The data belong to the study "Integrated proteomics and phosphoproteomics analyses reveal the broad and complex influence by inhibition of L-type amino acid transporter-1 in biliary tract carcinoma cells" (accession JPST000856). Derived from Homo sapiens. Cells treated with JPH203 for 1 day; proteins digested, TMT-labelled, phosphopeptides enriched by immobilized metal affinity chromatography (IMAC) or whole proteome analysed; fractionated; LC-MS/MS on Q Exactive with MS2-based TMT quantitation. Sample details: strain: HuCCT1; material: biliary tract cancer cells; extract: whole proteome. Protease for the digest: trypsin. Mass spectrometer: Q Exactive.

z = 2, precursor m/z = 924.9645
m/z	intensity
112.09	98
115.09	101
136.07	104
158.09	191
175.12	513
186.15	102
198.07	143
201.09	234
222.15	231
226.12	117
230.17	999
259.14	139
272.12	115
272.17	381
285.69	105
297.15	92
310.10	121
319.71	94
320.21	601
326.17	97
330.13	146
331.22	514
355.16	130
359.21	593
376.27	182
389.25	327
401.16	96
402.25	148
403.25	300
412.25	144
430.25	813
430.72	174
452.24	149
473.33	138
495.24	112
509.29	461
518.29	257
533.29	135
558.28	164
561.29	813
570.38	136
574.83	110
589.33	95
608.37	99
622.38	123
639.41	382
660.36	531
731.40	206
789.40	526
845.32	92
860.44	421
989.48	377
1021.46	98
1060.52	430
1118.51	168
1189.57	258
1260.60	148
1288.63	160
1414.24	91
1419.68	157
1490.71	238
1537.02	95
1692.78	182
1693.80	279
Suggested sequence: (tmt)-EAMVQ(deam)AEEAAAEITR 0.99
Molecular formula: C74[13C]4H130N19[15N]O29S | Calculated monoisotopic mass: 1847.9138 Da | Organism: Homo sapiens | Stretches of unproven order: I13-T14
Assigned peaks: 112.09 = imm(R-NH3), 158.09 = y1-NH3, 175.12 = y1, 201.09 = internal Q(deam)A, 230.17 = cleaved tag, 259.14 = y2-NH3, 272.12 = internal EAA, 330.13 = internal Q(deam)AE, 331.22 = a1, 359.21 = b1, 389.25 = y3, 401.16 = internal AEEA, 402.25 = a2, 430.25 = b2, 430.72 = y8++, 495.24 = y9++, 518.29 = y4, 533.29 = a3, 561.29 = b3, 589.33 = y5, 660.36 = b4, 731.40 = y7, 789.40 = b5, 860.44 = b6, 989.48 = b7, 1060.52 = y10, 1118.51 = b8, 1189.57 = b9, 1260.60 = b10, 1288.63 = y12, 1419.68 = y13, 1490.71 = y14